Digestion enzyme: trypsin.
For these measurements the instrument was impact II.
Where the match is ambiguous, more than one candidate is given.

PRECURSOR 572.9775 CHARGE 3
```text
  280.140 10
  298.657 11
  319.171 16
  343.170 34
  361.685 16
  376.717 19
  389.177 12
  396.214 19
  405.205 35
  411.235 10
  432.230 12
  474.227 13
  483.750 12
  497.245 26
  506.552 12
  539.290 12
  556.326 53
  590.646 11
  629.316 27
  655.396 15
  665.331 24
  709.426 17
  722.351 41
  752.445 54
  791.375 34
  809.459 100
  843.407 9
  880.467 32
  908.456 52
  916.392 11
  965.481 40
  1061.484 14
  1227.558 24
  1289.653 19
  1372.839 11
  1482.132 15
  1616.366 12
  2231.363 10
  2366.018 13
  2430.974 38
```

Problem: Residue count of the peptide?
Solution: 19 residues.

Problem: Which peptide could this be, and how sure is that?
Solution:
#1 RGEPGPAGSVGPVGAVGPR (confident, 99%)

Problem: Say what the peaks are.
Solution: 556.326 y(6)+; 655.396 y(7)+; 752.445 y(8)+; 376.717 y(8)++; 809.459 y(9)+; 343.170 b(3)+; 497.245 b(5)+; 665.331 b(7)+; 722.351 b(8)+; 361.685 b(8)++; 405.205 b(9)++; 908.456 b(10)+; 965.481 b(11)+; 1289.653 b(15)+; 411.235 y(4)-NH3+; 539.290 y(6)-NH3+; 791.375 b(9)-H2O+; 880.467 a(10)+